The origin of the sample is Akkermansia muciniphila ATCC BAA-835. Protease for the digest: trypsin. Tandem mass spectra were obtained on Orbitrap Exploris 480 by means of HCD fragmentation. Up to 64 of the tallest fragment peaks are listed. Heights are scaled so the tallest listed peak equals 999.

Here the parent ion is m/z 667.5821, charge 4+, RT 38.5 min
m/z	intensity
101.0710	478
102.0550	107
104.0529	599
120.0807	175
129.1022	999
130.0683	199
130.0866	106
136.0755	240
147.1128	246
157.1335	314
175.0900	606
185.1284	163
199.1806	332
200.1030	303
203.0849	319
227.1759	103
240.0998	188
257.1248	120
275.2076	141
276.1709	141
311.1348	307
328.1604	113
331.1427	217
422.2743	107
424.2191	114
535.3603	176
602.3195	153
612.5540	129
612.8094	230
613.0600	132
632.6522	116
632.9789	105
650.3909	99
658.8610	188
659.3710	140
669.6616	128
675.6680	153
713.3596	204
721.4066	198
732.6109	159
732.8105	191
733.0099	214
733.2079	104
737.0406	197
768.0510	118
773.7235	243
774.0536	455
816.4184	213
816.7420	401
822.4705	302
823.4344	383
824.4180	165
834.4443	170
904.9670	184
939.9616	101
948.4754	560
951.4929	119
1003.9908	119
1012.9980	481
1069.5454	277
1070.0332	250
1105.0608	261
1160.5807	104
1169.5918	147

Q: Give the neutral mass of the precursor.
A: Neutral mass = 4 × (m/z − 1.00728) = 2666.299 Da.

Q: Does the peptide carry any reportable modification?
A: No reportable modification.

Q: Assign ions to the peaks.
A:
y1 +K 147.1128
y2 +K 275.2076
y3 +F 422.2743
y4 +I 535.3603
y5 +D 650.3909
y7 +TA 822.4705
y14^2+ 823.4344
y15^2+ +Y 904.9670
y16^2+ +S 948.4754
y16^3+ 632.6522
y17^2+ +E 1012.9980
y17^3+ 675.6680
y18^2+ +L 1069.5454
y18^3+ 713.3596
y19^2+ +A 1105.0608
y19^3+ 737.0406
b2 +MA 203.0849
b3 +Q 331.1427
y1-H2O 129.1022
y1-NH3 130.0866
y16-NH3^2+ 939.9616
y17-H2O^2+ 1003.9908
y20-NH3^2+ 1160.5807
a2 175.0900
int. AL-CO 157.1335
int. AL 185.1284
int. AQ 200.1030
int. QQ 257.1248
int. FK 276.1709
int. AQQ 328.1604
imm Q 101.0710
imm E 102.0550
imm M 104.0529
imm F 120.0807
imm Y 136.0755

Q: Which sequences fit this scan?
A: MAQQALESYGFKMCEKTADIFKK
ID confidence: 99%

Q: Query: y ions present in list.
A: y1, y2, y3, y4, y5, y7, y14, y15, y16, y17, y18 and y19.

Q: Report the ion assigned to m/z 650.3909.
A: What appears at m/z 650.3909 is y5, namely the last 5 residues (DIFKK), charge 1+.

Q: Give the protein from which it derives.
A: Formate acetyltransferase (Amuc_1543, B2ULH7), residues 124 to 146.

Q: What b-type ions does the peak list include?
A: b2 and b3.